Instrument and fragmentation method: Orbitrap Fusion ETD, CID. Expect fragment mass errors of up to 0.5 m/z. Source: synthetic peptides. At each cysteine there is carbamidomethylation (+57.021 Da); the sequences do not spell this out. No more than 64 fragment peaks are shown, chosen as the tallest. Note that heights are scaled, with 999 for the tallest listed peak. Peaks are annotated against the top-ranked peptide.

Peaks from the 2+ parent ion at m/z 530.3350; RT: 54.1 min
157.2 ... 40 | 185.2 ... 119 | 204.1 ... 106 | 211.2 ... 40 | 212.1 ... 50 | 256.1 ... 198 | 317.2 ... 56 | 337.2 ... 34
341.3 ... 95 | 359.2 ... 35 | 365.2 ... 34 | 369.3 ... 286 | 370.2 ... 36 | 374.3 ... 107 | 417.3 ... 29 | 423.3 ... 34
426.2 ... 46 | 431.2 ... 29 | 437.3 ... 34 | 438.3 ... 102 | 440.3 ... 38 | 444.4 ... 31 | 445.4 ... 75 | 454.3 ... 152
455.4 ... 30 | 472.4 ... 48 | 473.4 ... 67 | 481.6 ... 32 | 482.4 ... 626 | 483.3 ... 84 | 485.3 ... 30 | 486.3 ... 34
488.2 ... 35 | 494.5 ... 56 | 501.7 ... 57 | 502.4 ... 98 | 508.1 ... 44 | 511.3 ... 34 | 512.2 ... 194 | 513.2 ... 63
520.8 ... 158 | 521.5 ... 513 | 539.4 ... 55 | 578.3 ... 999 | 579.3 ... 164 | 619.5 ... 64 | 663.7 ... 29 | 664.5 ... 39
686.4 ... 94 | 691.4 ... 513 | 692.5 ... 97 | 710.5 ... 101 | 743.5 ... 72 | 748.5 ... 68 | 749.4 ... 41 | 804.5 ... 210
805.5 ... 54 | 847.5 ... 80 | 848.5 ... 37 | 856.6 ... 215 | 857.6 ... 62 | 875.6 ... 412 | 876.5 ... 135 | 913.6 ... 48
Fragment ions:
y(2) 204.1
y(4) 374.3
b(4) 426.2
b(5) 539.4
b(6) 686.4
b(8) 856.6
b(9) 913.6
p-H2O 2+ 521.5
b(8) M+1 857.6
Rank 1: PTVKLFIGGK
Confidence: 75%
Could also be: RVLTSVSLGK 5%